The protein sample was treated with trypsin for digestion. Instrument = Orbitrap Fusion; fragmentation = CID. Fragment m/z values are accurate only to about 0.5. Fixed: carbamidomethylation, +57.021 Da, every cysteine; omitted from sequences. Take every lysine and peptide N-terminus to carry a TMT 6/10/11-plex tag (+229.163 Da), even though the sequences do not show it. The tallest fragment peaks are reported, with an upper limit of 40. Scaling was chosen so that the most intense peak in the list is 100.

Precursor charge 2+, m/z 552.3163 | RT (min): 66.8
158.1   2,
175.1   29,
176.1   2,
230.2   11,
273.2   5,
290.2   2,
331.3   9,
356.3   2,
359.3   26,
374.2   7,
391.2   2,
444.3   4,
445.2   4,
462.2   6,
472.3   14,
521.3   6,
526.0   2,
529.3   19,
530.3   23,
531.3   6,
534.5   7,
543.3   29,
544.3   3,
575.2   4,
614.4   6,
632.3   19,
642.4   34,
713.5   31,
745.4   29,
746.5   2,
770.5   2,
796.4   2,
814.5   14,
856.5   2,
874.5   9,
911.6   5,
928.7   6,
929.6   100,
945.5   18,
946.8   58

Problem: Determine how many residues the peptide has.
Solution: The peptide is 8 residues long.

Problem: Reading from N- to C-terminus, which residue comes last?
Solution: Residue: arginine (R).

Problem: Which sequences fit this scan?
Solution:
1. ELGIATDR (near certain)

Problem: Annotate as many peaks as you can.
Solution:
929.6 b(7)
642.4 b(4)
713.5 b(5)
543.3 p-H2O++
175.1 y(1)
745.4 y(7)
359.3 b(1)
632.3 y(6)
529.3 b(3)
472.3 b(2)
814.5 b(6)
331.3 a(1)
374.2 y(3)-NH3
462.2 y(4)
273.2 y(2)-NH3
911.6 b(7)-H2O
575.2 y(5)
445.2 y(4)-NH3
444.3 a(2)
158.1 y(1)-NH3
796.4 b(6)-H2O
746.5 y(7) isotope
391.2 y(3)
290.2 y(2)

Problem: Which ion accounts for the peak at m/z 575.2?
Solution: The peak at m/z 575.2 is y(5): the last 5 residues (IATDR), charge 1+.